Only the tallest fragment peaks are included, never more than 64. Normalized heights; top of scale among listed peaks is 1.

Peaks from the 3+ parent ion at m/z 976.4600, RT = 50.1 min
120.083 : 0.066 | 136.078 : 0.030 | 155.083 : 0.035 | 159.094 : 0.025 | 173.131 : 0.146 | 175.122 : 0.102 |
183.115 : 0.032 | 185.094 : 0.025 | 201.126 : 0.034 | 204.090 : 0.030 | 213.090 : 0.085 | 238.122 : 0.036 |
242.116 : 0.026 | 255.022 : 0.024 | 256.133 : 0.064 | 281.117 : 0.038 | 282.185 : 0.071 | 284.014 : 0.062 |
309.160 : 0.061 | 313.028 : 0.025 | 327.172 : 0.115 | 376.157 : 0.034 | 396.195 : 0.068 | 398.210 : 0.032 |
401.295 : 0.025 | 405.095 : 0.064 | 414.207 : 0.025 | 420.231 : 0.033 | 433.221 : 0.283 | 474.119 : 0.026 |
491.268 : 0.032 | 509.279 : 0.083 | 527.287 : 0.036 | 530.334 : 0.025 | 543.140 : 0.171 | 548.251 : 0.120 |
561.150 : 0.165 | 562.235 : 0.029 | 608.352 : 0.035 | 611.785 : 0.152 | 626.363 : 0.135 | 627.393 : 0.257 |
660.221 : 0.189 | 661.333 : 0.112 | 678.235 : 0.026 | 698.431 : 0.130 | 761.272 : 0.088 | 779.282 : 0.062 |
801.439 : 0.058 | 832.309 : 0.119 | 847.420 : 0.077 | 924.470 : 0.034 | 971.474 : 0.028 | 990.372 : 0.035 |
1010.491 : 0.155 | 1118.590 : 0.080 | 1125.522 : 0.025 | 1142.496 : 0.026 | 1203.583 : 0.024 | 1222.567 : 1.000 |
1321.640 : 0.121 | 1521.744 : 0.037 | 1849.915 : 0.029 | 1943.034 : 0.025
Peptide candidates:
#1 ASSC[Carbamidomethyl]SSVTASAAPGTASLVPDYWIDGSNR, probability 0.90
Formula: C123H191N35O46S
Mass error: +6.1 ppm
Bond coverage: 11 of 28
Source protein: Calcium/calmodulin-dependent protein kinase type IV (CAMK4, Q16566)
Residues: 11-39
Taxon: Homo sapiens
Observed mass: 2926.358 Da
Order taken from the database: A1-A12, P13-A16, S17-L18, G26-N28
Peak identities:
| m/z | ion |
|---|---|
| 136.078 | imm Y |
| 159.094 | imm W |
| 175.122 | y1 |
| 238.122 | internal PGT-H2O |
| 256.133 | internal PGT |
| 327.172 | internal SAAP |
| 376.157 | internal PDY |
| 414.207 | internal PGTAS |
| 433.221 | y4 |
| 527.287 | internal PGTASL |
| 548.251 | y5 |
| 562.235 | internal PDYW |
| 611.785 | y10 2+ |
| 661.333 | y6 |
| 847.420 | y7 |
| 924.470 | y17 2+ |
| 1010.491 | y8 |
| 1125.522 | y9 |
| 1222.567 | y10 |
| 1321.640 | y11 |
| 1521.744 | y13 |

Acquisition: Sample: Homo sapiens. Fragmentation type: HCD.